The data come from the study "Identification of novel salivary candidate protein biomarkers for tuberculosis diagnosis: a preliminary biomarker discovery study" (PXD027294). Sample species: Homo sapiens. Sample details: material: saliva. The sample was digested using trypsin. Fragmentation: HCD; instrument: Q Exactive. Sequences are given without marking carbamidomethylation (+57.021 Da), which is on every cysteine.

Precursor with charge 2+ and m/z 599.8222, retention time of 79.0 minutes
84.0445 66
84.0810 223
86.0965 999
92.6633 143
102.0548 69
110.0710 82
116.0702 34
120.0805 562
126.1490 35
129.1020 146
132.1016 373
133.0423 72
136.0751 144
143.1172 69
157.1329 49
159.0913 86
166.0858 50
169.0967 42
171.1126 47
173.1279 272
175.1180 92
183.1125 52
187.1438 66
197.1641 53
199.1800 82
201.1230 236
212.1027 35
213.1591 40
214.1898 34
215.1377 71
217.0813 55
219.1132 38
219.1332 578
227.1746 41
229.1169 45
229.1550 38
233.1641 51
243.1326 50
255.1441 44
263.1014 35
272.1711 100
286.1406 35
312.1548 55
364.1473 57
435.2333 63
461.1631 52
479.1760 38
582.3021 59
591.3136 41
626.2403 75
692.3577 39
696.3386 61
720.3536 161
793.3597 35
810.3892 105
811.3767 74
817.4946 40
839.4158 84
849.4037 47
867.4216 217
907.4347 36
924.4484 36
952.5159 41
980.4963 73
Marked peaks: 132.1016 [y1 +L]; 219.1332 [y2 +S]; 591.3136 [b5]; 720.3536 [b6 +E]; 867.4216 [b7 +F]; 980.4963 [b8 +L]; 201.1230 [y2-H2O]; 849.4037 [b7-H2O]; 214.1898 [a2]; 692.3577 [a6]; 952.5159 [a8]; 217.0813 [SE internal]; 229.1169 [ID internal]; 263.1014 [DF internal]; 364.1473 [FSE internal]; 479.1760 [DFSE internal]; 84.0445 [imm(E-H2O)]; 84.0810 [imm(K-NH3)]; 86.0965 [imm(L/I)]; 102.0548 [imm(E)]; 120.0805 [imm(F)]
Sequence: KIDFSEFLSL
Confidence in the match: confident
Matched intensity: 58% | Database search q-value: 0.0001